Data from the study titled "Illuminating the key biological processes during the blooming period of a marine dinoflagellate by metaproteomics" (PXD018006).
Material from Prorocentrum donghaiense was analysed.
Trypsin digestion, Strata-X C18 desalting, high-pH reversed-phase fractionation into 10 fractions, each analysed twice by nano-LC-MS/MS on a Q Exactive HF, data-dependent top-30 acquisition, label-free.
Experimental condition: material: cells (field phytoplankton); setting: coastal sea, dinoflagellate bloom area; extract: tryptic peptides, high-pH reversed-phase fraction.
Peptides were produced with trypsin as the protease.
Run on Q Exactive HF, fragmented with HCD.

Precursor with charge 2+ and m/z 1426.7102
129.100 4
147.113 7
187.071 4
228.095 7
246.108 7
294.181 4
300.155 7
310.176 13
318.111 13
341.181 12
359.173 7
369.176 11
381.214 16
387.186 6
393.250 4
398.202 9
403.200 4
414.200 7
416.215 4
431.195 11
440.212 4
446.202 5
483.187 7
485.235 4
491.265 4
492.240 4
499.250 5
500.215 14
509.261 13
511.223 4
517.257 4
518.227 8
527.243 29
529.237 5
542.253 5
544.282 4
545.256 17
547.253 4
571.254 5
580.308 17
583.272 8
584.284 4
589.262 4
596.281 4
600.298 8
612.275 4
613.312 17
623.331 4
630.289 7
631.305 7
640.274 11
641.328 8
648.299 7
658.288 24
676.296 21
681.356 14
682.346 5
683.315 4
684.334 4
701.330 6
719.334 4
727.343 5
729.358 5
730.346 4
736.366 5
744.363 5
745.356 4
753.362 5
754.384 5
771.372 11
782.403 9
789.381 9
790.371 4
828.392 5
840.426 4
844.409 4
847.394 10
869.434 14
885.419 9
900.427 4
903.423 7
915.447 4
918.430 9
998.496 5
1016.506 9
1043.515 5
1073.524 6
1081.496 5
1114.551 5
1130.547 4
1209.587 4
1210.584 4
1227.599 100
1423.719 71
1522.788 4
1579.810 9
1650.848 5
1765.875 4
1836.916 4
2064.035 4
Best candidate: SASLGEMIGGLADAGVPVPGGFSTTAQAYK
Chance of being right: 0.99
Mods: none | Chemical formula: C125H198N32O42S | Theoretical neutral mass: 2851.4062 Da | Precursor mass error: -0.1 ppm | Backbone bonds with an ion: 23 of 29 | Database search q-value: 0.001 | Neutral mass: 2851.406 Da | Order not fixed by the main ion series: S1-S3, L4-G5, P17-V18, A26-Q27
Fragment ions:
mz,ion
1227.599,y12
1423.719,y14
527.243,b6-18
658.288,b7-18
676.296,b7
545.256,b6
580.308,y5
381.214,y3
681.356,y6
869.434,y8
310.176,y2
318.111,int(GEM)
341.181,b4-18
771.372,b8-18
431.195,int(LGEM)
782.403,y7
398.202,b5-18
1579.810,y16
1016.506,b11
789.381,b8
885.419,b10-18
359.173,int(MIGG)
903.423,b10
648.299,a7
228.095,b3-18
246.108,b3
147.113,y1
300.155,int(LGE)
387.186,int(SLGE)
1073.524,y10
1650.848,y17
998.496,b11-18
828.392,b9-18
446.202,int(PGGFS)
1210.584,y12-17
1209.587,y12-18
492.240,y4-17
187.071,int(GE)
1836.916,b21
1765.875,y18
1130.547,y11
393.250,int(VPVP)
416.215,b5
294.181,int(PVP)
547.253,int(PGGFST)
1522.788,y15
2064.035,y22